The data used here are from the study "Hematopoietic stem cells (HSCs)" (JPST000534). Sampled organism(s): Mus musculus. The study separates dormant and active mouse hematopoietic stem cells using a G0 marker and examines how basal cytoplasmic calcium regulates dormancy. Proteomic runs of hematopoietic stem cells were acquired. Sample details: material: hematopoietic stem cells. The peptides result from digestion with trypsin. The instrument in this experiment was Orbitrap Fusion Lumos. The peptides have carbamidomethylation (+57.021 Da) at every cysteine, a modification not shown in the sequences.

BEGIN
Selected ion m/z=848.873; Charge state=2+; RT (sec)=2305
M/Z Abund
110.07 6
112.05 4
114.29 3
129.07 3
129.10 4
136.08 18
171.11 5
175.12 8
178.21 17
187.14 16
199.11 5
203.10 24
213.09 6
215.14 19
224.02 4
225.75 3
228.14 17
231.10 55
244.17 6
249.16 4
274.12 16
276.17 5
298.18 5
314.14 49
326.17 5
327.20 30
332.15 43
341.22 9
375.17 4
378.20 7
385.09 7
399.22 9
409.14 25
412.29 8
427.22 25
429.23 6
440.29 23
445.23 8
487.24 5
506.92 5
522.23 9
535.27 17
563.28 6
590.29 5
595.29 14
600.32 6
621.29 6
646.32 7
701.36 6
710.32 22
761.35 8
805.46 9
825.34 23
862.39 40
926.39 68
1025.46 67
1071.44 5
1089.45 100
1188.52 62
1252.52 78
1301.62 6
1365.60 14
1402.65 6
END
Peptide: TETLYYTDDTAM[Oxidation]TR
Assignment confidence: confident
Elemental formula: C71H109N17O29S
Monoisotopic mass: 1695.7298 Da
Explained intensity: 72%
Cleavages seen: 10 of 13
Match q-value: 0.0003
Protein match: ADP-ribosylhydrolase ARH3 (Adprs, Q8CG72)
Species: Mus musculus
Measured neutral mass: 1695.731 Da
Residues the ladder does not order: T1-E2, T10-M12
Ions assigned: y9 (1089.45) | y10 (1252.52) | y8 (926.39) | y9-CH4SO (1025.46) | y10-CH4SO (1188.52) | b2 (231.10) | b3-H2O (314.14) | b3 (332.15) | y8-CH4SO (862.39) | b4-H2O (427.22) | a2 (203.10) | y7 (825.34) | y6 (710.32) | internal TL (215.14) | imm(Y) (136.08) | internal TL-CO (187.14) | y11 (1365.60) | y5 (595.29) | b4 (445.23) | y1 (175.12) | y7-CH4SO (761.35) | internal TLY (378.20) | y6-CH4SO (646.32) | y12-CH4SO (1402.65) | b2-H2O (213.09) | y9-H2O (1071.44) | y2 (276.17)